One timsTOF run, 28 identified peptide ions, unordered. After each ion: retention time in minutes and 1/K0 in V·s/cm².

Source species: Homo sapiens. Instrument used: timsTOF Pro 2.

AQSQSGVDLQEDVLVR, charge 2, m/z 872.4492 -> 1/K0 1.113, RT 64.4 min
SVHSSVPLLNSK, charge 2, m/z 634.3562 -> 1/K0 0.963, RT 43.5 min
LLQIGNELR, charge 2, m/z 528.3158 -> 1/K0 0.912, RT 59.1 min
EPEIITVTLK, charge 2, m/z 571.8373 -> 1/K0 0.923, RT 69.0 min
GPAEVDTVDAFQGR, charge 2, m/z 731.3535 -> 1/K0 1.011, RT 57.3 min
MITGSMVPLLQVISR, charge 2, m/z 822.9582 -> 1/K0 1.087, RT 98.0 min
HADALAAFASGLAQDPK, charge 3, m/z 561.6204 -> 1/K0 0.943, RT 70.1 min
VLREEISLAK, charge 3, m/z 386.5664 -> 1/K0 0.757, RT 45.1 min
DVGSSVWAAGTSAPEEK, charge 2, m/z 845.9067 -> 1/K0 1.092, RT 59.7 min
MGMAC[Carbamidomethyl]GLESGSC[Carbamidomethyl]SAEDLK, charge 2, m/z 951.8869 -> 1/K0 1.146, RT 58.0 min
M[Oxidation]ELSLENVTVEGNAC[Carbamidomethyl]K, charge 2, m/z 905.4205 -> 1/K0 1.112, RT 62.5 min
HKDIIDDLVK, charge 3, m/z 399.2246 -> 1/K0 0.777, RT 52.5 min
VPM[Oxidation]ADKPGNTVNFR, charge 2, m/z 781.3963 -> 1/K0 1.055, RT 39.6 min
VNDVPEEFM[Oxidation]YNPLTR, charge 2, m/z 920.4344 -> 1/K0 1.133, RT 74.5 min
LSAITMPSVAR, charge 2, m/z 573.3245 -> 1/K0 0.902, RT 62.0 min
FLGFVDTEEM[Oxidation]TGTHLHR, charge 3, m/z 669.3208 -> 1/K0 0.921, RT 60.1 min
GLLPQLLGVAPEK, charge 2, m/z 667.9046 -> 1/K0 0.982, RT 84.4 min
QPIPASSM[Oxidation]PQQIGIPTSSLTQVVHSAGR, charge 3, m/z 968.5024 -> 1/K0 1.210, RT 76.0 min
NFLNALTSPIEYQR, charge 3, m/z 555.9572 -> 1/K0 0.843, RT 84.5 min
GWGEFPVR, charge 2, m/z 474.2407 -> 1/K0 0.835, RT 61.4 min
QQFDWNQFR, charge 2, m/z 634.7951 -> 1/K0 0.948, RT 65.6 min
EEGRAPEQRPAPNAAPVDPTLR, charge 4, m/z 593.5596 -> 1/K0 0.972, RT 43.8 min
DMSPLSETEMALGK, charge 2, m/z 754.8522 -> 1/K0 1.042, RT 76.6 min
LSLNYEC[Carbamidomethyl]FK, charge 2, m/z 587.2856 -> 1/K0 0.932, RT 63.3 min
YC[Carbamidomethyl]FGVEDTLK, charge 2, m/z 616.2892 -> 1/K0 0.955, RT 62.1 min
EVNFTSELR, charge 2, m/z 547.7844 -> 1/K0 0.898, RT 57.1 min
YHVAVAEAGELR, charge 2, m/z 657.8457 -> 1/K0 1.003, RT 46.4 min
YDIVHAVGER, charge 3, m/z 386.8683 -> 1/K0 0.792, RT 47.8 min